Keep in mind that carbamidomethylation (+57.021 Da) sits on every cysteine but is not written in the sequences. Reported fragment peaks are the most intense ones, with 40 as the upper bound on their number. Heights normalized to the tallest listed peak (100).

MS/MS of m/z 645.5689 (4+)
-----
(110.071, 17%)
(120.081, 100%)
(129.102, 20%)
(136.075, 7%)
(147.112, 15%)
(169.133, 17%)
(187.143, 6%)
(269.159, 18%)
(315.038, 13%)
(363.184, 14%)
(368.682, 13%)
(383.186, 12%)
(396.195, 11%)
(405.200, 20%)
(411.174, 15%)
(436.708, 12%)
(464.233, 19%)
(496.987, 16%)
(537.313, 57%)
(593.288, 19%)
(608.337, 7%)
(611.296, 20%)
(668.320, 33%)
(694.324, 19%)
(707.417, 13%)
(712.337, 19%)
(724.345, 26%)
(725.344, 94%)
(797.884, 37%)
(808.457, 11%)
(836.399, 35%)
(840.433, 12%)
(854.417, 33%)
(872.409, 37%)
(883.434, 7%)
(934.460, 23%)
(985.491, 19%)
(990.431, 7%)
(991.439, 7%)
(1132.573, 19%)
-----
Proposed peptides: {"SWHSLTPVSSDHLFLFGGFTTDK": 0.99}
Molecular formula: C120H171N29O35
Calculated mass: 2578.2492 Da
Share of listed intensity explained: 74%
From protein: Kelch domain-containing protein 2 (KLHDC2, Q9Y2U9)
Organism: Homo sapiens
Measured neutral mass: 2578.246 Da
Order taken from the database: S1-H3, S4-L5, S9-L13, G18-F19, T21-D22
What each peak is: 120.081 Imm-F, 725.344 y7, 872.409 y8, 797.884 b14 2+, 836.399 y15 2+, 668.320 y6, 854.417 b15 2+, 724.345 b13 2+, 934.460 y17 2+, 129.102 y1-H2O, 405.200 b7 2+, 611.296 b5, 1132.573 y10, 985.491 y9, 694.324 b6-H2O, 464.233 y4, 712.337 b6, 110.071 Imm-H, 147.112 y1, 411.174 b3, 363.184 y3, 383.186 a3, 436.708 y8 2+, 396.195 b7-H2O 2+

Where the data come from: Sample from Homo sapiens. Digestion of the proteins employed trypsin. Acquired with HCD fragmentation.